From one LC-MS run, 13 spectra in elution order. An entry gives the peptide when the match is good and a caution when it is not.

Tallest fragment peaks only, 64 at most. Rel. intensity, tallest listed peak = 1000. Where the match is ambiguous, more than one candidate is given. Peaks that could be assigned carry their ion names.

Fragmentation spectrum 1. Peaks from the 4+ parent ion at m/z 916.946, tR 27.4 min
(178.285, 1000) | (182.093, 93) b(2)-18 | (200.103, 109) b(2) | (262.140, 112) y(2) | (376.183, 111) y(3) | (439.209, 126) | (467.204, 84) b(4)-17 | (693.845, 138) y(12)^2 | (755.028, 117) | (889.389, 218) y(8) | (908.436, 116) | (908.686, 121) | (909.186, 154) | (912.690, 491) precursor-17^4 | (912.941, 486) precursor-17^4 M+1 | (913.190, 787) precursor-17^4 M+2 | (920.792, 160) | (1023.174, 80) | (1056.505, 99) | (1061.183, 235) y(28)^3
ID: QAFHDASFMLRPAHQQQVADILRDPEASENDK (possible)
Neutral mass: 3663.755 Da

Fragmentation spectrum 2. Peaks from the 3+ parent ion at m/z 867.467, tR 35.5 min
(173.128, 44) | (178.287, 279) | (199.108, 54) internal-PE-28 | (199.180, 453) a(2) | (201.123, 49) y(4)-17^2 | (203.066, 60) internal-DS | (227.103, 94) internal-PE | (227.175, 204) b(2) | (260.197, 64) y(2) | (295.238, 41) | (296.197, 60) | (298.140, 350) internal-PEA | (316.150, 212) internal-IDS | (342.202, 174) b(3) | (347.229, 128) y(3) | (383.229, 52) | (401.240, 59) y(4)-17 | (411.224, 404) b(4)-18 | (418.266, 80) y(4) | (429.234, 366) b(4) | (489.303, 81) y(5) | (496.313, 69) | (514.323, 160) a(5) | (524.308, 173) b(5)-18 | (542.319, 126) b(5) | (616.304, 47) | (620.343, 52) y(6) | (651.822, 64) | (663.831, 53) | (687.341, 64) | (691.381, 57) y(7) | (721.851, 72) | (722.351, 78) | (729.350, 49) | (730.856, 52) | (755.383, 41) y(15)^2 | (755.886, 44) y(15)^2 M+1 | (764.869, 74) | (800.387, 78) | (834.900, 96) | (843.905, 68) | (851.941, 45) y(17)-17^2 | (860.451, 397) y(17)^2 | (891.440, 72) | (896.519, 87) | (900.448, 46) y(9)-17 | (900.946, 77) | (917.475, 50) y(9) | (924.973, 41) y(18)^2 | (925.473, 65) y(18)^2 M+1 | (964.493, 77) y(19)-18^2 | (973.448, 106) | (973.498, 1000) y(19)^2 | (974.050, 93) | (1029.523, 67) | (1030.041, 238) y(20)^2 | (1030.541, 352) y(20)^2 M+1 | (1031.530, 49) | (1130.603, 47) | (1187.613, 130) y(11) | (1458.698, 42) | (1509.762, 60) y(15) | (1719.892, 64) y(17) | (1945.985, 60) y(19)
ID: LIDSIIPEPLGGAHRNPEAMAASLK (confident)
From protein: Acetyl-coenzyme A carboxylase carboxyl transferase subunit alpha (accA, P0ABD6)
Neutral mass: 2599.379 Da

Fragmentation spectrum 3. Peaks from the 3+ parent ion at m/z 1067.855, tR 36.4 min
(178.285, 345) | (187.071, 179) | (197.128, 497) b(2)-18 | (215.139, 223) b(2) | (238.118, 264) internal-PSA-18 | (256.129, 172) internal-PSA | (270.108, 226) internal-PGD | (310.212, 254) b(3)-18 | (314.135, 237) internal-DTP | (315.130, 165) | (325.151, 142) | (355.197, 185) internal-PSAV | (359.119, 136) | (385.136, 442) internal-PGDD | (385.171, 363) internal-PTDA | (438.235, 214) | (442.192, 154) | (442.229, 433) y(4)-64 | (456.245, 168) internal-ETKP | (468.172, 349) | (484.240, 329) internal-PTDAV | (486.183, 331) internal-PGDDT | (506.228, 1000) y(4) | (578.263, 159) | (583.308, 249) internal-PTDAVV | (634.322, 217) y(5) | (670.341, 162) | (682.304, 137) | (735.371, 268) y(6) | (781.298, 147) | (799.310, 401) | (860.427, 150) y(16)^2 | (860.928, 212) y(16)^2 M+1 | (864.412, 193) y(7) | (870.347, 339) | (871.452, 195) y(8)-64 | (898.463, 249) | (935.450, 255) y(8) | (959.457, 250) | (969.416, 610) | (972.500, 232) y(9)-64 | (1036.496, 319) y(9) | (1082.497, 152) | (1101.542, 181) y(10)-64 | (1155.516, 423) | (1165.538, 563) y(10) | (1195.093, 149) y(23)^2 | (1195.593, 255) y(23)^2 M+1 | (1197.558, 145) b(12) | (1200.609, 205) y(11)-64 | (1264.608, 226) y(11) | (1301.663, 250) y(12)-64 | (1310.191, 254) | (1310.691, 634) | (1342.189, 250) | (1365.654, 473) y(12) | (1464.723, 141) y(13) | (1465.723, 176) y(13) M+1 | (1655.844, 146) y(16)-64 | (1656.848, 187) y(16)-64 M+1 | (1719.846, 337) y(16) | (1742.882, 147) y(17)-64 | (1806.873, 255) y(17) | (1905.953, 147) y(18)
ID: ITLPGDDTPTDAVVSPSAVTVETAETKPM(+15.99)DK (probable)
From protein: Probable L,D-transpeptidase YcbB (ycbB, P22525)
Neutral mass: 3200.543 Da

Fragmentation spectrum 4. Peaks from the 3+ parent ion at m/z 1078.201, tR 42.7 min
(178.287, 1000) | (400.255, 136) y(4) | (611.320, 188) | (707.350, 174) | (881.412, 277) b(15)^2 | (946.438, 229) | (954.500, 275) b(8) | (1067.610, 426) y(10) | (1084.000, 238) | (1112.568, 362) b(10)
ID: RLIQEQADASHYFSDEFQPLLNTEGPVK (possible)
Neutral mass: 3231.581 Da

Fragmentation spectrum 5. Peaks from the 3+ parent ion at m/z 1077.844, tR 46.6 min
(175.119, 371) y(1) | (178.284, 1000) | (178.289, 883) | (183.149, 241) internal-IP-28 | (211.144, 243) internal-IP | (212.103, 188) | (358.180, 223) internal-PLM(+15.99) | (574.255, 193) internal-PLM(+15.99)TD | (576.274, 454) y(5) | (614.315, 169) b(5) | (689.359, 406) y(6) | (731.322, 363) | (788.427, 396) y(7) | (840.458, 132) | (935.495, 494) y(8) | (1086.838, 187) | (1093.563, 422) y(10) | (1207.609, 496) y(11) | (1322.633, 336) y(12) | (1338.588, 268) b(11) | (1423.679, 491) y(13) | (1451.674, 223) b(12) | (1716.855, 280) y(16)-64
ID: DIKEQEVYM(+15.99)GEIPLM(+15.99)TDNGTFVINGTER (probable)
From protein: DNA-directed RNA polymerase subunit beta (rpoB, P0A8V4)
Neutral mass: 3230.510 Da

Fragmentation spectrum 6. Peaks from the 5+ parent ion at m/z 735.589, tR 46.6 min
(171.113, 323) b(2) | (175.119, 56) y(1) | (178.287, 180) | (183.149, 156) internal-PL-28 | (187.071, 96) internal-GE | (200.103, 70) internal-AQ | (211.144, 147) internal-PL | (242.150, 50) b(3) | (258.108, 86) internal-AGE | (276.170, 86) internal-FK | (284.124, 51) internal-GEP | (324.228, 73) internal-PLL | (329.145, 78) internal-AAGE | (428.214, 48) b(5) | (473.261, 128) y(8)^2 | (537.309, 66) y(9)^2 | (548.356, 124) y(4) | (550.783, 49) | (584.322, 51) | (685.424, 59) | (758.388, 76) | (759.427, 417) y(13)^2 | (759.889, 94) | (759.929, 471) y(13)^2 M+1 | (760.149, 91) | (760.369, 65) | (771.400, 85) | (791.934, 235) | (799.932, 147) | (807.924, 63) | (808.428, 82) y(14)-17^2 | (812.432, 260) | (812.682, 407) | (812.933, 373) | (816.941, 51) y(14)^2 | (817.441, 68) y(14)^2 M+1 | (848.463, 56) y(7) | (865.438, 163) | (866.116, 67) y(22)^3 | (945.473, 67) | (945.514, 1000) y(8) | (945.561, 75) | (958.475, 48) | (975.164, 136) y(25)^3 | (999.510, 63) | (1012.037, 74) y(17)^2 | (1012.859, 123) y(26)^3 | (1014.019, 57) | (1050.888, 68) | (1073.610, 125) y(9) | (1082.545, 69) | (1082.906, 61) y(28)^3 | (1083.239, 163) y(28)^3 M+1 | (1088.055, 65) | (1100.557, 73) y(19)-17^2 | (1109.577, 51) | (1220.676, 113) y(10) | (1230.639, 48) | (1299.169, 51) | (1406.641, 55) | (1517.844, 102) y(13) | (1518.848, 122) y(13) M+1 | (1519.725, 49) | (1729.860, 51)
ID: VAAGEPLLAQQHIEGHYQVDPSLFKPNADFLLR (probable)
From protein: LexA repressor (lexA, P0A7C4)
Neutral mass: 3672.909 Da

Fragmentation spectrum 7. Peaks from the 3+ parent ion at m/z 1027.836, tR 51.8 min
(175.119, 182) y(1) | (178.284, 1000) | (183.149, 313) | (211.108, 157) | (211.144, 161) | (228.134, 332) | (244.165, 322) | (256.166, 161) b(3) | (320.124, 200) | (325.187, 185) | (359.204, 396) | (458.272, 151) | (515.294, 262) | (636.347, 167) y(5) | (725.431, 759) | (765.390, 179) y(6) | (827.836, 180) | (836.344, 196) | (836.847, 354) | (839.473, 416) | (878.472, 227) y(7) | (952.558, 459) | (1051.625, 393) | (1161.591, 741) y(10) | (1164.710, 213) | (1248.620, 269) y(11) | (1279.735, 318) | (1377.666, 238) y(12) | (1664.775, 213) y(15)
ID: AIAAGASAVM(+15.99)VGSMLAGTEESPGEIELYQGR (possible) or AIAAGASAVMVGSM(+15.99)LAGTEESPGEIELYQGR (unlikely)
These differ only in where the modification sits.
From protein: Inosine-5'-monophosphate dehydrogenase (guaB, P0ADG8)
Neutral mass: 3080.486 Da

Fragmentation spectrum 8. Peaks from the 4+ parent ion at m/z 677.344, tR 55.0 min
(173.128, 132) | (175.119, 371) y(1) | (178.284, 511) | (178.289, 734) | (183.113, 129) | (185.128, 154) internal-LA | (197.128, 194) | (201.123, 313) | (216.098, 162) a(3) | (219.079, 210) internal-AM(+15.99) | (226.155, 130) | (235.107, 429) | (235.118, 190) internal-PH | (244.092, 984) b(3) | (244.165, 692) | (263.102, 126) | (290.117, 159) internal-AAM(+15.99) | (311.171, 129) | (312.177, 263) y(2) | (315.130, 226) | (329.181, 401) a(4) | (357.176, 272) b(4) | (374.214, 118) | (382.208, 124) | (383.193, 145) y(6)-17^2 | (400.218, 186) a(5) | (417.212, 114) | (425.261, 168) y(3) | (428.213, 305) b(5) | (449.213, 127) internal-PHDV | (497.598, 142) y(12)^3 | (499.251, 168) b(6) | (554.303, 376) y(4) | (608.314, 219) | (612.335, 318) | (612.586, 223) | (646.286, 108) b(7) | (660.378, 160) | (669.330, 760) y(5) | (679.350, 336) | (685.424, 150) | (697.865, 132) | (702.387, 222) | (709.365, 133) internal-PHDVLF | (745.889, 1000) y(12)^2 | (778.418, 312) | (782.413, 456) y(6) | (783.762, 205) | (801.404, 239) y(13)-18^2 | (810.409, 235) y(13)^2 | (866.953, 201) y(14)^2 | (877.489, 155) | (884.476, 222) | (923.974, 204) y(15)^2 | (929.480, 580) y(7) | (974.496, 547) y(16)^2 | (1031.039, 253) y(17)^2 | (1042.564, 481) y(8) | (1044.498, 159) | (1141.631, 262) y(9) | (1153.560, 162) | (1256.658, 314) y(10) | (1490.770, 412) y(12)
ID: AGDLAAM(+15.99)LTNLEPHDVLFIDEIHR (confident)
From protein: Holliday junction branch migration complex subunit RuvB (ruvB, P0A813)
Neutral mass: 2705.347 Da

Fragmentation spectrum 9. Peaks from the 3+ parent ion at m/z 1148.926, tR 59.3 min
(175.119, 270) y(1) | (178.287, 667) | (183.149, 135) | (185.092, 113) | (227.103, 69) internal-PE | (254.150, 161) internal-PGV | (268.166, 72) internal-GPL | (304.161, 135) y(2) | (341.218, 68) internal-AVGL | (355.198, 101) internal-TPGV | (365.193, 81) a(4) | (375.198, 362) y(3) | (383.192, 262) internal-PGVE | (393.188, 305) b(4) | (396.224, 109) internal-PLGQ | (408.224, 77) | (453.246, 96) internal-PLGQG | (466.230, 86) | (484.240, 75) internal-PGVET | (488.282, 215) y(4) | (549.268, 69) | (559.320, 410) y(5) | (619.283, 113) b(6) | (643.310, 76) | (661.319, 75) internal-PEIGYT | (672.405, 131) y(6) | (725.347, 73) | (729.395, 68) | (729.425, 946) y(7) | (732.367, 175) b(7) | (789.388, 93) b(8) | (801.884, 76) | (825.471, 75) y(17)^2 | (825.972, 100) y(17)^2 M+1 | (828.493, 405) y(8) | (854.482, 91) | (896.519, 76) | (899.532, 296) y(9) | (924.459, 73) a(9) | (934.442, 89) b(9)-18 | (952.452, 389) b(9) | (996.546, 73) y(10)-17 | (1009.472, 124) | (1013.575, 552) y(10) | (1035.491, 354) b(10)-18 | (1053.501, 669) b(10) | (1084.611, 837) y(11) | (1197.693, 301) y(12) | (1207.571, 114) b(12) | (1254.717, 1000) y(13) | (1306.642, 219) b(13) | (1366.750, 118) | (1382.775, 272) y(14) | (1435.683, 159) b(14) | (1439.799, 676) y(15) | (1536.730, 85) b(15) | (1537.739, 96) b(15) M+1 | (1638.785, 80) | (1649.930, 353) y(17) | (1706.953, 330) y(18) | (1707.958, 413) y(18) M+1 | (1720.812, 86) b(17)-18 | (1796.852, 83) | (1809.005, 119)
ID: TPGHPEIGYTPGVETTTGPLGQGLANAVGLAIAER (confident)
From protein: Transketolase 2 (tktB, P33570)
Neutral mass: 3443.756 Da

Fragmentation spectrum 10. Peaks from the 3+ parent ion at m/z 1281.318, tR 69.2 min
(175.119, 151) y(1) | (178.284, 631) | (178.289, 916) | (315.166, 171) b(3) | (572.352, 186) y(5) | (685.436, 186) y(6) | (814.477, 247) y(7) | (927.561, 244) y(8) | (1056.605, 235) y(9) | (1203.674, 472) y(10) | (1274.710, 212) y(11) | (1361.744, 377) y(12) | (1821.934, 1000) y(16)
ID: LSNVTVGAGMVHEPVSQATAAPSEFSAFELELNALVR (probable)
From protein: Sulfate adenylyltransferase subunit 1 (cysN, Q8X7X7)
Neutral mass: 3840.932 Da

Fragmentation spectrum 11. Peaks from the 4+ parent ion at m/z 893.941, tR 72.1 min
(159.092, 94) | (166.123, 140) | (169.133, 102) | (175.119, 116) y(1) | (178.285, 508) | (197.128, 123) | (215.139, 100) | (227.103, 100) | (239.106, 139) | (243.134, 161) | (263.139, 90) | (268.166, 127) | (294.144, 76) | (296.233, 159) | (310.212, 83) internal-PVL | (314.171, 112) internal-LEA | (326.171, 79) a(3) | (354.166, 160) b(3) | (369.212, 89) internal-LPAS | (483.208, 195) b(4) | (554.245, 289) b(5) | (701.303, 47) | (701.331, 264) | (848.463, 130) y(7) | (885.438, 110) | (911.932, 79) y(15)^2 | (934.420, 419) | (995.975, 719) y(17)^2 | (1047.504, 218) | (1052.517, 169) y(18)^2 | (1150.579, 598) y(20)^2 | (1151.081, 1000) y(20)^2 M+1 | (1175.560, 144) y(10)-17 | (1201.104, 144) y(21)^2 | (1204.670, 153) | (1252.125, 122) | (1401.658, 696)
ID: (-17.03)-QELEAFIEQTTPVLPASEEERDTQPTLSFQR (probable)
From protein: ATP-dependent Clp protease ATP-binding subunit ClpA (clpA, P0ABI1)
Neutral mass: 3571.735 Da

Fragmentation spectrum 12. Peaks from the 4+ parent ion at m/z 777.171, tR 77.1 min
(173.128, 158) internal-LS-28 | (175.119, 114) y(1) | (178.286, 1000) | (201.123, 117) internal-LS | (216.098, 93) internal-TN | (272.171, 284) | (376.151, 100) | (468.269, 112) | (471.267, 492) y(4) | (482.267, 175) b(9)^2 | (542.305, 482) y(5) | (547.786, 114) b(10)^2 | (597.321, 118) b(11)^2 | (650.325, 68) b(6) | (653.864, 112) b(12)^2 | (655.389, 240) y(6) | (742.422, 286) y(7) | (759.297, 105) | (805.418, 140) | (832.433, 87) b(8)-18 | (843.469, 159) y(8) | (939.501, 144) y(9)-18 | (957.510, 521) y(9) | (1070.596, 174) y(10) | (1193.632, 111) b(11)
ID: HKAPTDLSLMVLGNMVTNLINTSIAPAQR (probable)
From protein: UPF0352 protein YejL (yejL, P0AD26)
Neutral mass: 3104.655 Da

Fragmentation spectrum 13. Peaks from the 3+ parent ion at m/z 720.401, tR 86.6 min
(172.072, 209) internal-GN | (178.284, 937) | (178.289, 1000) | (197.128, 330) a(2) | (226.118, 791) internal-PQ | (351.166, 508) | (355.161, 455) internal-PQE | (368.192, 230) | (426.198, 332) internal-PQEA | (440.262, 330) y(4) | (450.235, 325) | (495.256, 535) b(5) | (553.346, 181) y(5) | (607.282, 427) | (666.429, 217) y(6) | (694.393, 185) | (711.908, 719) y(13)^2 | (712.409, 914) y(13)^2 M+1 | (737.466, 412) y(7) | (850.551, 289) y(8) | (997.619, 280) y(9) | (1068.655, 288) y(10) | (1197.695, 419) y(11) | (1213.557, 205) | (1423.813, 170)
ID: (-17.03)-QIGNVELPQEAFLAILHVGK (confident)
From protein: Elongation factor 4 (lepA, P60787)
Neutral mass: 2158.181 Da

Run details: The sample comes from Escherichia coli. The study develops and validates false-discovery-rate estimation for protein-protein interactions identified by crosslinking mass spectrometry in E. coli. In this dataset, complexes affinity-purified from E. coli K12 strains with endogenously SPA-tagged RpoB, NusG or YacL were crosslinked with the photoactivatable crosslinker sulfo-SDA. Crosslinked peptides were separated by size exclusion and acquired per fraction in duplicate injections to map the binding site of YacL on RNA polymerase. Recorded for this sample: run type: fraction series; strain: K12; material: affinity pull-down eluate from cell lysate; genotype: SPA-tagged nusG; treatment: anti-FLAG pull-down, bait NusG; extract: sulfo-SDA crosslinked tryptic peptides, peptide size exclusion fraction; fraction: SEC fraction 06. Digestion protease: trypsin. Measurements were performed with Orbitrap Fusion Lumos as the instrument.